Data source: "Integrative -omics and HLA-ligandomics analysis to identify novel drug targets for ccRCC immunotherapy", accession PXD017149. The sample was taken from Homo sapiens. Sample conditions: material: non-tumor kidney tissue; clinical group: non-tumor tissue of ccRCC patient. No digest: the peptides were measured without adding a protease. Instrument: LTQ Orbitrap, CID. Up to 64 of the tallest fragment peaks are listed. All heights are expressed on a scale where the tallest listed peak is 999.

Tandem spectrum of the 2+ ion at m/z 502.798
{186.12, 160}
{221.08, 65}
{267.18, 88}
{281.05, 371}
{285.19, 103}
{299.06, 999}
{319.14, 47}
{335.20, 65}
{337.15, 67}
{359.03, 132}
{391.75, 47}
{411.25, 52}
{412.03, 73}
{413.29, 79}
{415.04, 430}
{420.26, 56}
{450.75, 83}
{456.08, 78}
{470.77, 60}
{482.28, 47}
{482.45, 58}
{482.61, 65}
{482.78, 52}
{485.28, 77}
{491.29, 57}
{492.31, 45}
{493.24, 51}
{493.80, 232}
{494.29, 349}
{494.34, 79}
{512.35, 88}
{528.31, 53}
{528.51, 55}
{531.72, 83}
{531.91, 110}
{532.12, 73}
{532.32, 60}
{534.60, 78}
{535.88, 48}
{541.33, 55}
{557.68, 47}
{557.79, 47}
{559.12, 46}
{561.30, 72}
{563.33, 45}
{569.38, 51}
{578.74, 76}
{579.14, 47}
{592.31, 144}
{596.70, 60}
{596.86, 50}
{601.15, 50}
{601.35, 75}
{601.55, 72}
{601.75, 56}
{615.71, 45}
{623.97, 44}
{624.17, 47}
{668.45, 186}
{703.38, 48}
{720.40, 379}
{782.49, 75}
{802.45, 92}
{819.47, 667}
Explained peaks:
- 337.15: y3
- 493.24: y5
- 592.31: y6
- 720.40: y7
- 819.47: y8
- 186.12: b2
- 285.19: b3
- 413.29: b4
- 512.35: b5
- 569.38: b6
- 668.45: b7
- 782.49: b8
- 391.75: b8^2
- 420.26: b9^2
- 319.14: y3-H2O
- 703.38: y7-NH3
- 802.45: y8-NH3
- 267.18: b3-H2O
- 494.34: b5-H2O
- 411.25: b9-H2O^2
- 493.80: precursor-H2O^2
- 494.29: precursor-NH3^2
Best hit: GKVKVGVNGF (0.99)
Modified residues: none; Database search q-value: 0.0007; From protein: Glyceraldehyde-3-phosphate dehydrogenase (GAPDH, P04406); Neutral mass: 1003.581 Da; Order not fixed by the main ion series: G1-K2